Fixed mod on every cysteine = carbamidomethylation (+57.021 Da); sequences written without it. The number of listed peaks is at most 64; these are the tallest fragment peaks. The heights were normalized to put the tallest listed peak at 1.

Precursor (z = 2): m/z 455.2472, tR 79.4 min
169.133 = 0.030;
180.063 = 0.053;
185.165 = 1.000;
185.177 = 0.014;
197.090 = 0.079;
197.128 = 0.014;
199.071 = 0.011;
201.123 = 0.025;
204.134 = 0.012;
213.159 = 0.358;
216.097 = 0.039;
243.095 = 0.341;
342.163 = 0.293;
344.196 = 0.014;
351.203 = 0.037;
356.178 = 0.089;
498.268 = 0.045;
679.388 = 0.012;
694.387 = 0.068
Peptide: TNPVFFGK
Certainty: high, 90%
Close rivals: n/a
Modifications: none
Chemical formula: C44H64N10O11
Precursor mass error: +4.7 ppm
Intensity explained: 8%
Bonds covered: 4 of 7
Organism: Bdellovibrio bacteriovorus
Precursor neutral mass: 908.480 Da
Order taken from the database: T1-N2, P3-V4, G7-K8
Fragment assignments: 199.071 [b2-NH3] | 204.134 [y2] | 216.097 [b2] | 351.203 [y3] | 498.268 [y4] | 694.387 [y6]

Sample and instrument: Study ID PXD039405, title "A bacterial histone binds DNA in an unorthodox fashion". Sample conditions: organism: Bdellovibrio bacteriovorus; material: cells; extract: whole cell extract; method: Q Exactive, HCD, 120 min gradient. Digestion protease: trypsin. The method of fragmentation was HCD.